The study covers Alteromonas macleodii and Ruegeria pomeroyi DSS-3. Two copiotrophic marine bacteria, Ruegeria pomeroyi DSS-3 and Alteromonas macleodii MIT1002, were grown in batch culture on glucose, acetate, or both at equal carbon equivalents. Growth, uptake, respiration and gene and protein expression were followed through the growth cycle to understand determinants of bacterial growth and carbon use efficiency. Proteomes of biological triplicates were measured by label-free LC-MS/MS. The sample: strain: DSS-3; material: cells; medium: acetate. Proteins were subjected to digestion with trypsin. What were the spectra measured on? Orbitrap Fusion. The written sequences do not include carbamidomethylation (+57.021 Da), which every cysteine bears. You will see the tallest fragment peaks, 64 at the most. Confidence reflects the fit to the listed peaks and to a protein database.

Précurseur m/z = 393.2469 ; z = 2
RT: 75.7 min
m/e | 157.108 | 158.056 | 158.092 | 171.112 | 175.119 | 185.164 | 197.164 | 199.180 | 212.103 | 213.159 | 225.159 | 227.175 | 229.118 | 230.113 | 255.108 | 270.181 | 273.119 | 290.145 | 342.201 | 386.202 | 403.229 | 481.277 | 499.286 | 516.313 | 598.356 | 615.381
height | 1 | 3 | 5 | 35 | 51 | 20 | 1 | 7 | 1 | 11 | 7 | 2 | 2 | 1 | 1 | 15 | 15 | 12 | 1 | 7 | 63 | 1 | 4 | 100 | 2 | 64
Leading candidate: GLVLIDR
How sure: very high
Modifications: none
Chemical formula: C35H64N10O10
Explained intensity: 96%
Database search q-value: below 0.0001
From protein: Large ribosomal subunit protein uL2 (rplB, Q5LW59)
Organism: Ruegeria pomeroyi
Neutral mass: 784.479 Da
Identified fragments:
y(1) 175.119
y(2) 290.145
y(3) 403.229
y(4) 516.313
y(5) 615.381
b(2) 171.112
b(3) 270.181
y(1)-H2O 157.108
y(1)-NH3 158.092
y(2)-NH3 273.119
y(3)-NH3 386.202
y(4)-NH3 499.286
y(5)-NH3 598.356
internal-LV-CO 185.164
internal-LI-CO 199.180
internal-LV 213.159
internal-LI 227.175
internal-ID 229.118
internal-LID 342.201